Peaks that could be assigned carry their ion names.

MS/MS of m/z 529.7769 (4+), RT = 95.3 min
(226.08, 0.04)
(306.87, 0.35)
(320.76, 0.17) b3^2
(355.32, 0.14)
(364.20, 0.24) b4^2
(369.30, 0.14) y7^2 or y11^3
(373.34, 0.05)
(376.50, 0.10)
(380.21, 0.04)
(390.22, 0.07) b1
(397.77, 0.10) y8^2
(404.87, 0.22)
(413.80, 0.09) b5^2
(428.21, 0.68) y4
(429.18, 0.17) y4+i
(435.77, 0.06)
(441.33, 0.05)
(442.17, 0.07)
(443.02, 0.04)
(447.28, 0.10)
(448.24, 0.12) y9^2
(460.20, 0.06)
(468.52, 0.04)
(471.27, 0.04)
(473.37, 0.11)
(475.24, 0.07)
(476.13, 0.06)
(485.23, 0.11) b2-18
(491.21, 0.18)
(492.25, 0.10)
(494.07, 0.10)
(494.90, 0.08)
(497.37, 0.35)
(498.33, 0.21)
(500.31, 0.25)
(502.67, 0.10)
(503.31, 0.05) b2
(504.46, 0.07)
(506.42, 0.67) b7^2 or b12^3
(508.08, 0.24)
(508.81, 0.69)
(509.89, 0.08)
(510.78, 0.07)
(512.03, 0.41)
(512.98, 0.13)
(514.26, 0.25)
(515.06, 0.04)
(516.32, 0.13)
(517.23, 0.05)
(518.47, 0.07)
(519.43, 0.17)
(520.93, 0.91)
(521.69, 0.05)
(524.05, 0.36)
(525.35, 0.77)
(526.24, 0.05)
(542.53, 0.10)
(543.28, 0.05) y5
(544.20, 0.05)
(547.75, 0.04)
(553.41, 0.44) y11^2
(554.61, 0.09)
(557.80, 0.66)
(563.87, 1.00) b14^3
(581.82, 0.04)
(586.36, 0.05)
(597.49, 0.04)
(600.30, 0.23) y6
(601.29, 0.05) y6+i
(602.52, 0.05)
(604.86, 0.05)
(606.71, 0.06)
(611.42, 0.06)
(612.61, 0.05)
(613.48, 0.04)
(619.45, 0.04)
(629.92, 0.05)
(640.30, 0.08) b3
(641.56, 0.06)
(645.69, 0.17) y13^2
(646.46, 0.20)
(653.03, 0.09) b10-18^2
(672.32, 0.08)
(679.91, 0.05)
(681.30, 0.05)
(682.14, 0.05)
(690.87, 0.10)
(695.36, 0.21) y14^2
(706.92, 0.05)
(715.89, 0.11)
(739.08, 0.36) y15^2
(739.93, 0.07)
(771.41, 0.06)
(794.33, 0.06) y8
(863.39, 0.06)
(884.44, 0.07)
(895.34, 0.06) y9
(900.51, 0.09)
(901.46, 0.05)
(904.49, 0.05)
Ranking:
1. [TMT6plex]-C[Carbamidomethyl]LHSVGQPLTGHGDPVGR: 0.99
PTMs: a TMT 6/10/11-plex tag on the N-terminus and carbamidomethylation on C1
Matched intensity: 35%
Bond coverage: 11 of 17
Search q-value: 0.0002

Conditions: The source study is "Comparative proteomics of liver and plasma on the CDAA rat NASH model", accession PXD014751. Sample: Rattus norvegicus. Conditions of this sample: strain: Han Wistar (RjHan:WI); time: 12 weeks on diet; diet: CDAA and CSAA animals mixed in one TMT plex. Peptides were generated by digestion with trypsin. Instrument = Orbitrap Fusion Lumos; fragmentation = CID. Low-resolution MS/MS; allow 0.5 m/z on fragment masses.